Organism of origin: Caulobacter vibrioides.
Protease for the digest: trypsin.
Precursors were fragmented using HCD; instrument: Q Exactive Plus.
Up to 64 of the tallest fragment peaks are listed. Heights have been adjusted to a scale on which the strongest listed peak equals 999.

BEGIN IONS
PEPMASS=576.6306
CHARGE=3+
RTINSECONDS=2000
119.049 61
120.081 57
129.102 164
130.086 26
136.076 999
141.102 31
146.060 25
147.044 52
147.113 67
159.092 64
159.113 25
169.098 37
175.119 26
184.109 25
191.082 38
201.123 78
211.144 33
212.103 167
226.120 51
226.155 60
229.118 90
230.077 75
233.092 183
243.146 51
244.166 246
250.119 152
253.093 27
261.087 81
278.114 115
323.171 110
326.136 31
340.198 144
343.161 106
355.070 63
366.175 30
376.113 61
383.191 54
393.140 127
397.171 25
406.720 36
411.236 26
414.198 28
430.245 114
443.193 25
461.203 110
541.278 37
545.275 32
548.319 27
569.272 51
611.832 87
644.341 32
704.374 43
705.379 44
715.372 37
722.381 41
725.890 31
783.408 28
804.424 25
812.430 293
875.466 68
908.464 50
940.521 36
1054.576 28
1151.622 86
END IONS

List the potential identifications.
YNDLAPNKPAVDWPK (0.99)

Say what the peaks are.
y1-H2O 129.102 | y1-NH3 130.086 | immonium Y 136.076 | internal AP-CO 141.102 | y1 147.113 | immonium W 159.092 | internal AP 169.098 | internal PN-CO 184.109 | internal DL-CO 201.123 | internal PN 212.103 | y2-H2O 226.155 | internal DL 229.118 | internal ND 230.077 | internal NK 243.146 | y2 244.166 | a2 250.119 | b2-NH3 261.087 | b2 278.114 | internal PNK 340.198 | internal NDL 343.161 | b3-NH3 376.113 | internal PAVD 383.191 | b3 393.140 | y7^2 406.720 | internal APNK 411.236 | internal NDLA 414.198 | y3 430.245 | y4 545.275 | internal PAVDW 569.272 | y11^2 611.832 | y5 644.341 | y6 715.372 | y13^2 725.890 | y7 812.430 | y8 940.521 | y9 1054.576 | y10 1151.622

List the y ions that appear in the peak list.
y1, y2, y3, y4, y5, y6, y7, y8, y9, y10, y11 and y13.

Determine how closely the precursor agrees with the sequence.
The expected m/z is 576.6299, making the error +1.2 ppm.

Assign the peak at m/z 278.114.
At m/z 278.114 the ion is b2, which denotes the first 2 residues (YN), charge 1+.

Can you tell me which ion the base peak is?
Peak m/z 136.076 -> immonium Y: the immonium ion of tyrosine.